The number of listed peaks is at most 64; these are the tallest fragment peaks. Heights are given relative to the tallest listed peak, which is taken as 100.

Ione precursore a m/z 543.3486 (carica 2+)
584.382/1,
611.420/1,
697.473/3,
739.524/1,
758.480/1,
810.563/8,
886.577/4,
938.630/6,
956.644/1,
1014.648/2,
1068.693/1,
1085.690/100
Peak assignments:
m/z 584.382: b5
m/z 697.473: b6
m/z 758.480: y6
m/z 810.563: b7
m/z 886.577: y7
m/z 1014.648: y8
ID: AKKKQIIKE
Posterior probability: 90%
Molecular formula: C49H92N14O13; Calculated mass: 1084.6968 Da; Share of listed intensity explained: 15%; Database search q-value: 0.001; Neutral mass: 1084.683 Da; Residues whose order the peaks leave open: K4-Q5, K8-E9

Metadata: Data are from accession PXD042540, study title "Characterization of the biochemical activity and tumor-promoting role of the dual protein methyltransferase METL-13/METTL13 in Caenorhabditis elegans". The sample under study is from Caenorhabditis elegans. Protein digestion was performed with Glu-C.